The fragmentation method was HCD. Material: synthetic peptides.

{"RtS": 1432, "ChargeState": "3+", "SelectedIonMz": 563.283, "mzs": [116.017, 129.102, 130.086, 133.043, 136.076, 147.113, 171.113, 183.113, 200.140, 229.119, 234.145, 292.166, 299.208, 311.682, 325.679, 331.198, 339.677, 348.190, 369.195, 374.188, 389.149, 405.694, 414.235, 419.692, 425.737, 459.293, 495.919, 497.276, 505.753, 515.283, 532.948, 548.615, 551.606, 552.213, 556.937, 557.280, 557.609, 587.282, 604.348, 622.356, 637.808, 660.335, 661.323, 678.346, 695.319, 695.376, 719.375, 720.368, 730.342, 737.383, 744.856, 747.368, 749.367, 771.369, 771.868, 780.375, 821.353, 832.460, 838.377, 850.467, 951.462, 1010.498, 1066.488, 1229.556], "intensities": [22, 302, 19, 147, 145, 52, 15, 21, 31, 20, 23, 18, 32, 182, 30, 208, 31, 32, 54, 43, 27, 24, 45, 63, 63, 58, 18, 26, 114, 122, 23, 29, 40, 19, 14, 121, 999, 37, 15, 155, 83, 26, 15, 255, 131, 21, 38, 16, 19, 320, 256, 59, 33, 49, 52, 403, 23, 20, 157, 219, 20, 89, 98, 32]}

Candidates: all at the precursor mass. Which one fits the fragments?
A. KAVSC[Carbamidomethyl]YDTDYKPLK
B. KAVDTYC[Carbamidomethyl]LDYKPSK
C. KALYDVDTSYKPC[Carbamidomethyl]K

Answer: B

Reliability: 0.99
Interpreted peaks:
y1-H2O: 129.10
y1-NH3: 130.09
immonium C(cam): 133.04
immonium Y: 136.08
y1: 147.11
int(AV): 171.11
b2-NH3: 183.11
b2: 200.14
int(LD): 229.12
y2: 234.15
int(YK): 292.17
b3: 299.21
y5++: 311.68
y3: 331.20
b6++: 339.68
y6++: 369.20
int(C[Carbamidomethyl]LD): 389.15
b4: 414.24
b7++: 419.69
y7++: 425.74
y4: 459.29
b5-H2O: 497.28
y8++: 505.75
b5: 515.28
int(YC[Carbamidomethyl]LD): 552.21
p-H2O+++: 557.28
p-NH3+++: 557.61
y9++: 587.28
y5-H2O: 604.35
y5: 622.36
y10++: 637.81
b6-H2O: 660.34
b6-NH3: 661.32
b6: 678.35
y11++: 695.32
y6-H2O: 719.38
y6: 737.38
y12++: 744.86
b13++: 771.37
y13-NH3++: 771.87
y13++: 780.38
b7-NH3: 821.35
y7-H2O: 832.46
b7: 838.38
y7: 850.47
b8: 951.46
y8: 1010.50
b9: 1066.49
b10: 1229.56